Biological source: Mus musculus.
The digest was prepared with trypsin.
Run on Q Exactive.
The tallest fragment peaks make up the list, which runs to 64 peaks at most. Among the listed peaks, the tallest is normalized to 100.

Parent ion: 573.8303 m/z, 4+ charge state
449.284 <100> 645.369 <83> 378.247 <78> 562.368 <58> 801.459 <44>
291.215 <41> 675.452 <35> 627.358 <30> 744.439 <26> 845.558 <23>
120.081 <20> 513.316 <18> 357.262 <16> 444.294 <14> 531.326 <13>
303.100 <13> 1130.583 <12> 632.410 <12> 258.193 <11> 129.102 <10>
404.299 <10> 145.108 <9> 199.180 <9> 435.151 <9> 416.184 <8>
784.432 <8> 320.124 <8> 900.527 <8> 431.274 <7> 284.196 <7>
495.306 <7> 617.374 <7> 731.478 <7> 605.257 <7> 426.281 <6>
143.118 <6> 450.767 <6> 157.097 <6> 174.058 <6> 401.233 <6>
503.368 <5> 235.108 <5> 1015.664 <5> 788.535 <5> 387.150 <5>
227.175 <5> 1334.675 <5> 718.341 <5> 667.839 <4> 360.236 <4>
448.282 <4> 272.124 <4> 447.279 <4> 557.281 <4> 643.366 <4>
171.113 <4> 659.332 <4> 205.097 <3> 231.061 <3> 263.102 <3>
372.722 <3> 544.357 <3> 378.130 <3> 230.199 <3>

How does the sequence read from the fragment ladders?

A neutral mass of 2291.292 Da follows from the precursor at m/z 573.8303 with charge 4+.

y ions, from the C-terminus, starting at water plus a proton (19.018):
y1 291.215: +272.197 = K(+144.10)
y2 378.247: +87.032 = S
y3 449.284: +71.037 = A
y4 562.368: +113.084 = L/I
y5 675.452: +113.084 = L/I
y6 788.535: +113.083 = L/I
y7 845.558: +57.023 = G
y9 1015.664: +170.106 = possibly A + V, or G + L/I (order not shown)
From the last y ion to the intact peptide (MH+): 1276.64 = an unread stretch

From a start of one proton (1.007), the b ions read from the N-terminal end:
b1 258.193: +257.186 = L/I with the terminal +144.10
b2 357.262: +99.069 = V
b3 444.294: +87.032 = S
b4 531.326: +87.032 = S
b5 645.369: +114.043 = N
b6 744.439: +99.070 = V
b7 801.459: +57.020 = G
b8 900.527: +99.068 = V
b10 1130.583: +230.056 = a mass that would fit D + D
b12 1334.675: +204.092 = possibly F + G (order not shown)

b 1130.583 plus y 1015.664 differs from the neutral mass plus two protons by 147.06 = F
b 1334.675 plus y 1015.664 differs from the neutral mass plus two protons by 57.03 = G
b 1334.675 plus y 845.558 differs from the neutral mass plus two protons by 113.07 = L/I

From these steps alone: (+144.10)-LVSSNVGV[gap 230.056]FGLGLLLASK(+144.10). I and L are not distinguished.

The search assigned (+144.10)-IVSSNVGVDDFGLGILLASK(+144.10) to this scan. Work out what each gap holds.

230.056: DD, 230.054 by calculation
The whole peptide comes to 2291.298 Da, against 2291.292 measured.

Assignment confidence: 99%
Peak assignments: {"449.284": "y3", "645.369": "b5", "378.247": "y2", "562.368": "y4", "801.459": "b7", "291.215": "y1", "675.452": "y5", "627.358": "b5-H2O", "744.439": "b6", "845.558": "y7", "120.081": "Imm-F", "513.316": "b4-H2O", "357.262": "b2", "444.294": "b3", "531.326": "b4", "1130.583": "b10", "258.193": "b1", "129.102": "int. VG-CO", "145.108": "tag ion", "199.180": "int. IL-CO", "435.151": "int. DDFG", "784.432": "b7-NH3", "320.124": "int. DFG", "900.527": "b8", "431.274": "y3-H2O", "284.196": "int. LGI", "617.374": "a5", "426.281": "b3-H2O", "143.118": "int. GL-CO", "157.097": "int. VG", "235.108": "int. DF-CO", "1015.664": "y9", "788.535": "y6", "387.150": "int. GVDD", "227.175": "int. IL", "1334.675": "b12", "360.236": "y2-H2O", "272.124": "int. GVD", "171.113": "int. GL", "205.097": "int. FG", "231.061": "int. DD", "263.102": "int. DF", "544.357": "y4-H2O", "378.130": "int. DDF", "230.199": "a1"}